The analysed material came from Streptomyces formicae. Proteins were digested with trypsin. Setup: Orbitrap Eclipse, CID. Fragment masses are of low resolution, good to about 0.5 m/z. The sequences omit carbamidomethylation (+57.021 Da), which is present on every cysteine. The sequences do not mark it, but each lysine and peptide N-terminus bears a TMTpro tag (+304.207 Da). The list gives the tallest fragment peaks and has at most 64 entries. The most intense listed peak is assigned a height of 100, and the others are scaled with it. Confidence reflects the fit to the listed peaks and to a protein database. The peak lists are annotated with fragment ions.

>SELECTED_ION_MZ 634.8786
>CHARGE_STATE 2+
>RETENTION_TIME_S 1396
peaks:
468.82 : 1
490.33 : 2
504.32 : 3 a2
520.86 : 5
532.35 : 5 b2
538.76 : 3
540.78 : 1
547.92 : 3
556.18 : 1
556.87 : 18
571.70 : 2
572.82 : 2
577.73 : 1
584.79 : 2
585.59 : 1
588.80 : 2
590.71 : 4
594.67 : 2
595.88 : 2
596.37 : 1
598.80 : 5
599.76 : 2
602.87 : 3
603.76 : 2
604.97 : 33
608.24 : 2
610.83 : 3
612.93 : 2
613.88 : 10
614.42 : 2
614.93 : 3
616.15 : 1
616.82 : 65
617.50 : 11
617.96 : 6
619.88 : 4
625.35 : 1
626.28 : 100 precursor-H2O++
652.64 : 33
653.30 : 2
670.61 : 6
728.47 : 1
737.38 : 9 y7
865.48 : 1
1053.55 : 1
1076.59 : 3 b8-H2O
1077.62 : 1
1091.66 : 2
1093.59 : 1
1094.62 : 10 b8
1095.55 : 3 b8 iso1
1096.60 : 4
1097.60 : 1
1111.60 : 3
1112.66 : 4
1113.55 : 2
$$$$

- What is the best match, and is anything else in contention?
  ARPVHAASR 99%